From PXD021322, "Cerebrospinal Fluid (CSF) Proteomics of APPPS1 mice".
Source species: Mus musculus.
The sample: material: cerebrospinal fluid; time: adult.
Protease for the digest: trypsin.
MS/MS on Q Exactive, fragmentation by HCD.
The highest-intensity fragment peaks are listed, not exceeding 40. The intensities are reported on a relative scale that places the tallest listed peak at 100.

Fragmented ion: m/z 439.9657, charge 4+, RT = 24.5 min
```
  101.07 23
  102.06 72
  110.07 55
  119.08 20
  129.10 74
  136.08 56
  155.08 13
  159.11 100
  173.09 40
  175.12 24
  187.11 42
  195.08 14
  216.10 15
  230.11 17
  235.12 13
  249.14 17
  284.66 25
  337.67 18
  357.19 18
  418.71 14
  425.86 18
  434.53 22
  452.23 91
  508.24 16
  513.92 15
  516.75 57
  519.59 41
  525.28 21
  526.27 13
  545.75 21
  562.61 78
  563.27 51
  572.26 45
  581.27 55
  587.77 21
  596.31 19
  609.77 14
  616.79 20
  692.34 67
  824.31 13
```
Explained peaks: {"y8 2+": 452.23, "y15 3+": 562.61, "imm. E": 102.06, "y9 2+": 516.75, "y10 2+": 581.27, "y10-H2O 2+": 572.26, "y14 3+": 519.59, "a2": 173.09, "y1": 175.12, "b5": 525.28, "y11 2+": 616.79, "b6": 596.31, "b3": 357.19, "internal TGG": 216.10}
Proposed peptide: AERPAAEEMRETGGPR
P(correct): 0.99
Modifications: none | Molecular formula: C70H117N25O26S | Calculated monoisotopic mass: 1755.8322 Da | Measured neutral mass: 1755.834 Da